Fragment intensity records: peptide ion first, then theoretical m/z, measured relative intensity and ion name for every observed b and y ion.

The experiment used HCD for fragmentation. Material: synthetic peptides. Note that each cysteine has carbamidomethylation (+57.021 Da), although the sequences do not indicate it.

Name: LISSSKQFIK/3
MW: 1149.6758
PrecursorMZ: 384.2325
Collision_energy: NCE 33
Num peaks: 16
147.113 76 y(1)+
204.136 6 y(3)++
227.175 15 b(2)+
260.197 16 y(2)+
268.166 3 y(4)++
332.213 4 y(5)++
375.729 20 y(6)++
407.265 11 y(3)+
419.245 40 y(7)++
462.761 100 y(8)++
519.303 25 y(9)++
535.324 15 y(4)+
663.419 14 y(5)+
750.451 26 y(6)+
837.483 18 y(7)+
924.515 22 y(8)+

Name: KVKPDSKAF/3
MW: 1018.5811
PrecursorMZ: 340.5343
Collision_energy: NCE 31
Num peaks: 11
166.086 100 y(1)+
228.171 41 b(2)+
237.123 11 y(2)+
328.192 6 b(6)++
332.669 31 y(6)++
365.218 32 y(3)+
396.716 26 y(7)++
452.250 35 y(4)+
567.277 19 y(5)+
655.377 16 b(6)+
664.330 79 y(6)+

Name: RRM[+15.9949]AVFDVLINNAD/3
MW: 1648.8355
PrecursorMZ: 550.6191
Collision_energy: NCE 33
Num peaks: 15
134.045 8 y(1)+
205.082 8 y(2)+
315.679 1 b(5)++
319.125 1 y(3)+
389.213 1 b(6)++
433.168 1 y(4)+
446.727 42 b(7)++
496.261 35 b(8)++
552.803 100 b(9)++
609.345 41 b(10)++
666.366 69 b(11)++
723.388 49 b(12)++
758.906 2 b(13)++
892.446 1 b(7)+
1104.598 1 b(9)+

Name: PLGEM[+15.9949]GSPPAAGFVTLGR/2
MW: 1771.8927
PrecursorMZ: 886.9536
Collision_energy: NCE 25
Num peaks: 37
175.119 2 y(1)+
211.144 4 b(2)+
232.140 6 y(2)+
268.166 3 b(3)+
345.224 3 y(3)+
397.208 12 b(4)+
446.272 7 y(4)+
494.782 1 y(10)++
543.309 16 y(11)++
544.244 7 b(5)+
545.341 4 y(5)+
601.265 3 b(6)+
688.297 33 b(7)+
688.853 1 y(14)++
692.409 2 y(6)+
749.430 9 y(7)+
753.375 1 y(15)++
781.885 7 y(16)++
785.350 3 b(8)+
820.468 7 y(8)+
838.427 4 y(17)++
891.505 2 y(9)+
953.440 3 b(10)+
988.557 10 y(10)+
1024.477 3 b(11)+
1081.498 1 b(12)+
1085.610 100 y(11)+
1172.642 8 y(12)+
1228.567 1 b(13)+
1229.664 15 y(13)+
1327.635 3 b(14)+
1376.699 8 y(14)+
1428.683 1 b(15)+
1505.742 1 y(15)+
1541.767 2 b(16)+
1562.763 4 y(16)+
1598.788 1 b(17)+

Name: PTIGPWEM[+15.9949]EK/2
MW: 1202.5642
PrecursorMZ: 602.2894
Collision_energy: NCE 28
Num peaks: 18
147.113 14 y(1)+
199.108 94 b(2)+
276.155 4 y(2)+
312.192 15 b(3)+
369.213 21 b(4)+
418.186 16 y(6)++
423.191 12 y(3)+
446.697 11 y(7)++
503.239 13 y(8)++
552.233 8 y(4)+
553.763 2 y(9)++
652.345 2 b(6)+
781.388 6 b(7)+
835.365 45 y(6)+
892.387 100 y(7)+
1005.471 56 y(8)+
1057.466 2 b(9)+
1106.519 26 y(9)+

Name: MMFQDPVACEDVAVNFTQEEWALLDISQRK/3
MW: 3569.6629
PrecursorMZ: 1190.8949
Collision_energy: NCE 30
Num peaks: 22
263.088 100 b(2)+
410.157 24 b(3)+
431.272 13 y(3)+
518.305 57 y(4)+
631.389 62 y(5)+
653.242 31 b(5)+
744.396 10 y(12)++
746.416 44 y(6)+
849.363 11 b(7)+
859.500 56 y(7)+
972.584 41 y(8)+
989.505 11 y(16)++
1043.621 45 y(9)+
1074.558 12 y(18)++
1229.700 27 y(10)+
1358.743 25 y(11)+
1459.721 28 y(25)++
1487.785 14 y(12)+
1615.844 16 y(13)+
1716.891 24 y(14)+
1863.960 15 y(15)+
1978.003 20 y(16)+

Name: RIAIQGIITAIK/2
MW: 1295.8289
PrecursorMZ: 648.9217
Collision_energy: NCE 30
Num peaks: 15
147.113 83 y(1)+
260.197 60 y(2)+
331.234 19 y(3)+
376.742 25 b(7)++
432.282 21 y(4)+
433.285 30 b(8)++
483.808 42 b(9)++
545.366 4 y(5)+
582.372 6 b(5)+
639.394 13 b(6)+
752.478 53 b(7)+
865.562 37 b(8)+
966.609 25 b(9)+
1037.647 100 b(10)+
1150.731 65 b(11)+

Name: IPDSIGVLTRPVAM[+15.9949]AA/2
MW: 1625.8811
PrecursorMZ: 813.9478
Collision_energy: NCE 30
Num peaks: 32
161.092 4 y(2)+
211.144 15 b(2)+
308.127 12 y(3)+
326.171 21 b(3)+
379.165 9 y(4)+
413.203 69 b(4)+
526.287 20 b(5)+
526.809 1 b(10)++
575.286 21 y(6)+
583.309 11 b(6)+
607.850 1 y(12)++
624.869 2 b(12)++
651.366 1 y(13)++
660.388 6 b(13)++
682.377 22 b(7)+
731.387 16 y(7)+
733.905 18 b(14)++
757.406 60 y(15)++
769.424 12 b(15)++
795.461 7 b(8)+
832.435 39 y(8)+
896.509 2 b(9)+
945.519 59 y(9)+
1044.587 19 y(10)+
1052.610 12 b(10)+
1101.609 100 y(11)+
1214.693 14 y(12)+
1248.731 6 b(12)+
1301.725 14 y(13)+
1319.768 5 b(13)+
1416.752 18 y(14)+
1513.804 5 y(15)+

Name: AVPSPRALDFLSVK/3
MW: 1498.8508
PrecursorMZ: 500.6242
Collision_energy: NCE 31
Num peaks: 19
147.113 10 y(1)+
171.113 15 b(2)+
246.181 5 y(2)+
297.186 1 y(5)++
333.213 6 y(3)+
446.297 2 y(4)+
527.788 1 b(10)++
573.338 35 y(10)++
584.330 1 b(11)++
593.366 7 y(5)+
608.352 1 b(6)+
616.854 26 y(11)++
665.380 100 y(12)++
708.393 1 y(6)+
714.914 1 y(13)++
821.477 1 y(7)+
892.514 1 y(8)+
1054.568 1 b(10)+
1145.668 1 y(10)+